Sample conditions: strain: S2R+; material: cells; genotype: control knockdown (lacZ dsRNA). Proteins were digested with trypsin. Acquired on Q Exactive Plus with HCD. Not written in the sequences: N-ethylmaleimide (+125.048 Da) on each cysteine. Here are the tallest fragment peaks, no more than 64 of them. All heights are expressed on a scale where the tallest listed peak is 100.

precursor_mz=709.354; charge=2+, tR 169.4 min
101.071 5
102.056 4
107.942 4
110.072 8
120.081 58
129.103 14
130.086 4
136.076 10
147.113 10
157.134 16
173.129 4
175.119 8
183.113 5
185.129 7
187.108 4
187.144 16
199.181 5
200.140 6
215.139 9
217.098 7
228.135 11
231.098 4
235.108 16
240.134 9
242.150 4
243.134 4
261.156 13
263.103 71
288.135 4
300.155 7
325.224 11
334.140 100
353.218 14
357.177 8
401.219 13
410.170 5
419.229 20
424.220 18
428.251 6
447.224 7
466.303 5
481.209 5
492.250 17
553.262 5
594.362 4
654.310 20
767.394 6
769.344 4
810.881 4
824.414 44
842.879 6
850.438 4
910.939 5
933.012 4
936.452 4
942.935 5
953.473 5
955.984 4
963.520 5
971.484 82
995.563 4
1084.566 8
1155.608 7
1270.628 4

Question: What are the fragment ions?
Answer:
147.113: y1 +K
261.156: y2 +N
424.220: y3 +Y
553.262: y4 +E
654.310: y5 +T
767.394: y6 +I
824.414: y7 +G
971.484: y8 +F
1084.566: y9 +I
1155.608: y10 +A
1270.628: y11 +D
263.103: b2 +FD
334.140: b3 +A
447.224: b4 +I
129.103: y1-H2O
130.086: y1-NH3
953.473: y8-H2O
235.108: a2
419.229: a4
157.134: int. AI-CO
185.129: int. AI
187.144: int. IT-CO
215.139: int. IT
231.098: int. TE
300.155: int. DAI
102.056: Imm-E
120.081: Imm-F
136.076: Imm-Y

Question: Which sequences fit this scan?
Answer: FDAIFGITEYNK (very strong)

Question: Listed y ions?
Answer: y1, y2, y3, y4, y5, y6, y7, y8, y9, y10 and y11.

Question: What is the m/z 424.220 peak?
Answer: It is y3 at m/z 424.220: the last 3 residues (YNK), charge 1+.

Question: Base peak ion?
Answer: The ion b3 accounts for m/z 334.140: the first 3 residues (FDA), charge 1+.

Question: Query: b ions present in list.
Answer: b2, b3 and b4.